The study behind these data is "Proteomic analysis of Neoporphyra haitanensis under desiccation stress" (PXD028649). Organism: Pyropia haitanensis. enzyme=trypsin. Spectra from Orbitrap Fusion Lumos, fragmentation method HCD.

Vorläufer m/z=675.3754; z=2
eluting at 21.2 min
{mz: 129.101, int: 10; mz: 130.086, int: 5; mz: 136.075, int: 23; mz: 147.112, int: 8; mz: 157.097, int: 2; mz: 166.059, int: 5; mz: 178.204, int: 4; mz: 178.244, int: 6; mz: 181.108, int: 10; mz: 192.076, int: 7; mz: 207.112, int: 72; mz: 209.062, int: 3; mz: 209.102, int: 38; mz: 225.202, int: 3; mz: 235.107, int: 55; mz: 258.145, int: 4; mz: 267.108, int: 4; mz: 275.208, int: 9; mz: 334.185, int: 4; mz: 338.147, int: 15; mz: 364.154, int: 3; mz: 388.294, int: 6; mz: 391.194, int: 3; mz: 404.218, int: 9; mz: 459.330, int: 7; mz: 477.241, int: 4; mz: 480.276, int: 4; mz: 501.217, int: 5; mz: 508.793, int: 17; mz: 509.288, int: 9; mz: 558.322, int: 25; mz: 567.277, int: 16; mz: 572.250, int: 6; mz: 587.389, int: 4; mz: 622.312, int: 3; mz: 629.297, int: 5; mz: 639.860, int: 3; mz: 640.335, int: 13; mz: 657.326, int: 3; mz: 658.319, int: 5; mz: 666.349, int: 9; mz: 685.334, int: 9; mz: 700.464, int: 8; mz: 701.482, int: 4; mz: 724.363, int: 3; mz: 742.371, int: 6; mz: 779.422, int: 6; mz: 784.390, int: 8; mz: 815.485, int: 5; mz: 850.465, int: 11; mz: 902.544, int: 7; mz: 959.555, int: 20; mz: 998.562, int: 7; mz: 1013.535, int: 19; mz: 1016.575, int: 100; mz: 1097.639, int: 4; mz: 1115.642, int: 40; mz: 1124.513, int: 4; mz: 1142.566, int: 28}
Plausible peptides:
- AYVGGSDLQALKK, probability 99%
Mass error: +0.9 ppm | Share of listed intensity explained: 61% | Bond coverage: 12 of 12 | Residues the ladder does not order: none
Fragment ions:
y_1-H2O: 129.101
y_1-NH3: 130.086
Imm-Y: 136.075
y_1: 147.112
int. VG: 157.097
a_2: 207.112
b_2: 235.107
y_2: 275.208
y_3: 388.294
b_4: 391.194
y_4: 459.330
y_9++: 480.276
y_10++: 508.793
y_11++: 558.322
y_5: 587.389
y_12++: 639.860
y_6: 700.464
y_7: 815.485
y_8: 902.544
y_9: 959.555
y_10-H2O: 998.562
y_10: 1016.575
y_11-H2O: 1097.639
y_11: 1115.642